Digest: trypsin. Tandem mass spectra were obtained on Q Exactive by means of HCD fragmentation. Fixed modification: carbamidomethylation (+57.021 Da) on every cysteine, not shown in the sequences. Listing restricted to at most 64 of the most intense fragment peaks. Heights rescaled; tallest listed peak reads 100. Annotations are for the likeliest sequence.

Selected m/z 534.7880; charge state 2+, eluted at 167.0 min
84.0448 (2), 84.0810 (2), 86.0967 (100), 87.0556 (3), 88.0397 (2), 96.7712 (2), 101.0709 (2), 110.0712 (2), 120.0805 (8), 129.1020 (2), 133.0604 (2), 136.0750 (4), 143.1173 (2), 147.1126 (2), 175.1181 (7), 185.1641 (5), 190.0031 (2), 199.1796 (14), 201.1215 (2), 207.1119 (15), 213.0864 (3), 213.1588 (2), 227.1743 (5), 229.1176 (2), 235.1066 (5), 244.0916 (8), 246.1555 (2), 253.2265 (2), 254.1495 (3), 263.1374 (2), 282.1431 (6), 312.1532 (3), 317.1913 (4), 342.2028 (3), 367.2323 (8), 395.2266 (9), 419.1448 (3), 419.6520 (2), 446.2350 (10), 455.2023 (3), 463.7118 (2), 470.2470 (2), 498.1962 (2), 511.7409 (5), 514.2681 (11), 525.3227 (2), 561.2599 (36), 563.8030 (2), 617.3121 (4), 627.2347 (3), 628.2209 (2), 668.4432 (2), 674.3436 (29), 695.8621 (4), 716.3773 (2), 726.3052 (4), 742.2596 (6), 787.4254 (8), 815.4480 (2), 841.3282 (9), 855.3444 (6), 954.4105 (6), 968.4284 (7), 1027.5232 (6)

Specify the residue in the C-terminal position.
It is arginine (R).

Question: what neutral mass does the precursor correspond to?
1067.561 Da, found by subtracting 1.00728 from the m/z and multiplying the difference by 2.

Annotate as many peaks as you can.
| m/z | ion |
|---|---|
| 175.1181 | y1 +R |
| 246.1555 | y2 +A |
| 317.1913 | y3 +A |
| 446.2350 | y4 +E |
| 561.2599 | y5 +D |
| 674.3436 | y6 +L |
| 787.4254 | y7 +L |
| 282.1431 | b3 +(-17.03)-QAV |
| 395.2266 | b4 +L |
| 84.0448 | a1 |
| 254.1495 | a3 |
| 367.2323 | a4 |
| 185.1641 | int(VL-CO) |
| 199.1796 | int(LL-CO) |
| 201.1215 | int(LD-CO) |
| 213.1588 | int(VL) |
| 227.1743 | int(LL) |
| 229.1176 | int(LD) |
| 342.2028 | int(LLD) |
| 86.0967 | L/I immonium |
| 88.0397 | D immonium |
| 101.0709 | Q immonium |

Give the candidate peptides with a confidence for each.
1. (-17.03)-QAVLLDEAAR | almost certain